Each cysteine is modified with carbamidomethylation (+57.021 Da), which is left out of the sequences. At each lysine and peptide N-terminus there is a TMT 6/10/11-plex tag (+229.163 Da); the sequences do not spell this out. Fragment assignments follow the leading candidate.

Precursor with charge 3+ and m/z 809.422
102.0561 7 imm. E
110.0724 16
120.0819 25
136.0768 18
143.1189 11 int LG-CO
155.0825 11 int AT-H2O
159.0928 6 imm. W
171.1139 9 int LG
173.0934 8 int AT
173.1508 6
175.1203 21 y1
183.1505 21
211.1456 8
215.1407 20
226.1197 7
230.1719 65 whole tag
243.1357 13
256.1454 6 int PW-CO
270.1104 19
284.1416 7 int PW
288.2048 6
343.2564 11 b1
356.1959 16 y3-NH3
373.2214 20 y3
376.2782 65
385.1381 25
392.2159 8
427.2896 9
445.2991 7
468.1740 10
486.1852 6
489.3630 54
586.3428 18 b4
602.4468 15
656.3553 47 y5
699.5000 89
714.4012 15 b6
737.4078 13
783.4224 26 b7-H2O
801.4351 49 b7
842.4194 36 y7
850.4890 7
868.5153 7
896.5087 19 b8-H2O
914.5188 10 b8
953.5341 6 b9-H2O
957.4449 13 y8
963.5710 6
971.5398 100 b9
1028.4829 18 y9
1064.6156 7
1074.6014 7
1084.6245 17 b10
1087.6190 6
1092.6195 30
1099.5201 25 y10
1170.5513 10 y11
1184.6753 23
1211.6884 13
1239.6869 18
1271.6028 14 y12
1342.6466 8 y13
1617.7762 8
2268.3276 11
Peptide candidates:
#1 IAGDAGSLGIATAAADGEPWPTR 99%
Mods: only the fixed ones | Elemental formula: C103[13C]4H169N28[15N]O35 | Intensity explained: 51% | Bonds covered: 16 of 22 | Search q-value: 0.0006 | From protein: Lytic murein transglycosylase B (mltB, Q0KDG6) | Location: 271-293 | Organism: Cupriavidus necator | Observed mass: 2425.244 Da

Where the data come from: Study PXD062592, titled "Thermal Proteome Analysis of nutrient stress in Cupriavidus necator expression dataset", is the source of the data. The sample analysed here came from Cupriavidus necator H16. Conditions of this sample: strain: H16; material: cells. Peptides were generated by digestion with trypsin. MS/MS acquired on Q Exactive. Processing: isotope clusters collapsed and converted to charge 1; other peaks left as measured.